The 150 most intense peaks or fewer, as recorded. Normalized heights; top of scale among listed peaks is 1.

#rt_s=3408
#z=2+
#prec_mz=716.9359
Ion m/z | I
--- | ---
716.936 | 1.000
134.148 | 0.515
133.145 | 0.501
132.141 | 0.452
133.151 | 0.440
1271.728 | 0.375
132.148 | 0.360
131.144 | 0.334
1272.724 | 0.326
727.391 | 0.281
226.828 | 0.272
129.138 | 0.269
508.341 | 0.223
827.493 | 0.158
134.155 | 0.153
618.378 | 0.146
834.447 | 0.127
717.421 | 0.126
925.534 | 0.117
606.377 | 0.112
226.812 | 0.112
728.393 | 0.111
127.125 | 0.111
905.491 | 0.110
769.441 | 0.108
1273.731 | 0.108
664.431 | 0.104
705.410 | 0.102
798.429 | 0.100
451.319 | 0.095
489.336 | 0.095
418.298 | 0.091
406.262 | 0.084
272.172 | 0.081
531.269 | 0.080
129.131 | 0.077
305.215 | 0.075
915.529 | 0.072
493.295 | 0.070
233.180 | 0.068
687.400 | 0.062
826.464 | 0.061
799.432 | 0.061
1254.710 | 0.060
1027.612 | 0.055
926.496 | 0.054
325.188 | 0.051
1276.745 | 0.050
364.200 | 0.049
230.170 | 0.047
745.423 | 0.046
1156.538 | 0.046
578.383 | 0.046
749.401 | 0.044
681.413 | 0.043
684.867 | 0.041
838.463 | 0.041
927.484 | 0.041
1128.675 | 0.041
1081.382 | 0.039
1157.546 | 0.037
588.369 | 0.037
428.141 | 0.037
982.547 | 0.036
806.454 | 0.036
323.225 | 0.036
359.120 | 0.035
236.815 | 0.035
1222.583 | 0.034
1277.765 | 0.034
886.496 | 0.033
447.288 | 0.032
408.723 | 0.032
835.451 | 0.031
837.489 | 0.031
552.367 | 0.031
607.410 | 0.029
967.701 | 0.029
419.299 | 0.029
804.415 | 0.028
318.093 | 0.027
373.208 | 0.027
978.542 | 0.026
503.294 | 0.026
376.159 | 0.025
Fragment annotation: 451.319 y_1 | 508.341 y_2 | 607.410 y_3 | 664.431 y_4 | 827.493 y_5 | 1027.612 y_7 | 406.262 b_1 | 493.295 b_2 | 606.377 b_3 | 769.441 b_4 | 826.464 b_5 | 925.534 b_6 | 982.547 b_7 | 588.369 b_3-H2O | 578.383 a_3 | 716.936 precursor^2 | 305.215 tag ion | 127.125 reporter | 129.131 reporter | 129.138 reporter | 131.144 reporter | 132.141 reporter | 132.148 reporter | 133.145 reporter | 133.151 reporter | 134.148 reporter | 134.155 reporter
Assignment: (+304.21)-TSIYGVGK(+304.21)
Match probability: 0.99
Modifications: a TMTpro tag on the N-terminus and a TMTpro tag on K8 | Molecular formula: C53[13C]14H111N11[15N]4O18 | Bonds covered: 7 of 7 | Measured neutral mass: 1431.857 Da | Order not fixed by the main ion series: none

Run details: Digestion of the proteins employed trypsin. Data acquired on Orbitrap Fusion Lumos.